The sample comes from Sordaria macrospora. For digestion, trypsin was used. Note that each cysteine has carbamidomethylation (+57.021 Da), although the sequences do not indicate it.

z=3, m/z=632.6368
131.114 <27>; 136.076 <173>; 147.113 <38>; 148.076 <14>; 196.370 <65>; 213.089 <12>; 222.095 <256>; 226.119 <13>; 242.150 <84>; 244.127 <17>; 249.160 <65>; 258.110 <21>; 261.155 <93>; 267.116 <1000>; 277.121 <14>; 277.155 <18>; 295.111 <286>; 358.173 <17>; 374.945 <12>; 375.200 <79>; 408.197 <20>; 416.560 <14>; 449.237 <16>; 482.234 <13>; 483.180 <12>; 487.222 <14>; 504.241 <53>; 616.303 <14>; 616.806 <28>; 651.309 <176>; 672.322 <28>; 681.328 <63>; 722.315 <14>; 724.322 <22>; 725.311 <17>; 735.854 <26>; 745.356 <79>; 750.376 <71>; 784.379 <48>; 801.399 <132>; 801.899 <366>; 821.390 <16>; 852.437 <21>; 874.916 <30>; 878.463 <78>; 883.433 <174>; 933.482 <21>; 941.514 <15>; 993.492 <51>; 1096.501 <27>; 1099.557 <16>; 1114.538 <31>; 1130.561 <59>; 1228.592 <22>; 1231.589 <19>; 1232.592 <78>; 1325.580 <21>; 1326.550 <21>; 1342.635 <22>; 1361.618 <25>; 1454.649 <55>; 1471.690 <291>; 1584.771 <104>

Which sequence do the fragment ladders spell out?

Precursor: m/z 632.6368; charge: 3+; neutral mass: 1894.889 Da.

y series | from C-terminus | start H2O + H+ (19.018):
y1 147.113: +128.095 = K
y2 261.155: +114.042 = N
y3 375.200: +114.045 = N
y4 504.241: +129.041 = E
y5 651.309: +147.068 = F
y6 750.376: +99.067 = V
y7 878.463: +128.087 = K
y8 993.492: +115.029 = D
y9 1130.561: +137.069 = H
y10 1231.589: +101.028 = T
The last y ion falls 664.31 short of MH+, which corresponds to a gap, not read here

b ions, from the N-terminus, starting at a proton (1.007):
b2 295.111: +294.104 = a gap that fits F + M(+15.99), or M + Y (order open)
b3 408.197: +113.086 = L/I

Joining the ladders at b 408.197 and y 1231.589: 257.12 = a gap that fits A + W, or E + Q (order open)

These steps get as far as [gap 294.104]L[gap 257.12]THDKVFENNK, leaving the gaps open. L = Leu or Ile.

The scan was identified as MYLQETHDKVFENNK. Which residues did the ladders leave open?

MY weighs 294.104, for the gap of 294.104.
QE weighs 257.101, for the gap of 257.12.
Its calculated mass is 1894.888 Da, and the precursor gives 1894.889.

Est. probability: 99%
Peak assignments:
ion	m/z
y1	147.113
y2	261.155
y3	375.200
y4	504.241
y5	651.309
y6	750.376
y7	878.463
y8	993.492
y9	1130.561
y10	1231.589
y10 2+	616.303
y13 2+	801.399
b2	295.111
b3	408.197
y2-NH3	244.127
y3-NH3	358.173
y4-NH3	487.222
y11-H2O	1342.635
y11-NH3 2+	672.322
y12-NH3	1471.690
y12-H2O 2+	735.854
y13-NH3	1584.771
a2	267.116
internal-LQ	242.150
internal-YL-CO	249.160
internal-QE	258.110
internal-YL	277.155
internal-THDK	482.234
internal-ETHD	483.180
Y immonium	136.076